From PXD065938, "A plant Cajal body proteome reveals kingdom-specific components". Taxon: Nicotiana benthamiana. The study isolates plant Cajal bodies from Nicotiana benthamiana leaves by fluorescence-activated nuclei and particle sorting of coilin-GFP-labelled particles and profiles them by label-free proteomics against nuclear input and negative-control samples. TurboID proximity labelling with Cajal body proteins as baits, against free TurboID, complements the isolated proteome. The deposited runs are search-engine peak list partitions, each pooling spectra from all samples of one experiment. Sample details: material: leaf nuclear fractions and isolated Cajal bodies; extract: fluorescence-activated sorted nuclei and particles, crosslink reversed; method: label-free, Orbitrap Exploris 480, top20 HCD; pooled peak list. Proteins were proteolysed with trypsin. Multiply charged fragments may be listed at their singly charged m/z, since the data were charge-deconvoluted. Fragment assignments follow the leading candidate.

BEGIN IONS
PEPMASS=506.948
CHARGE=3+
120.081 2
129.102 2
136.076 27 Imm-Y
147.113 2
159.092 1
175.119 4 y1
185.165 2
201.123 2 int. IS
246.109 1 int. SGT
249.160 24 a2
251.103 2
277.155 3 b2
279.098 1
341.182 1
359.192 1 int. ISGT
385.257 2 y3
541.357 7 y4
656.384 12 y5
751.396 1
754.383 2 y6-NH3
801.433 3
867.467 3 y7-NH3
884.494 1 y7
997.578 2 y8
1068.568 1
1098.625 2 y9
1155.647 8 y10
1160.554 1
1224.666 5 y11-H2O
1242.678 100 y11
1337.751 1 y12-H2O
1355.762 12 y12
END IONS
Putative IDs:
1. YISGTILDDRPIR (almost certain)
Modified residues: none | Molecular formula: C67H111N19O21 | Theoretical neutral mass: 1517.8202 Da | Bonds covered: 10 of 12 | Precursor neutral mass: 1517.822 Da | Stretches of unproven order: L7-D8, P11-I12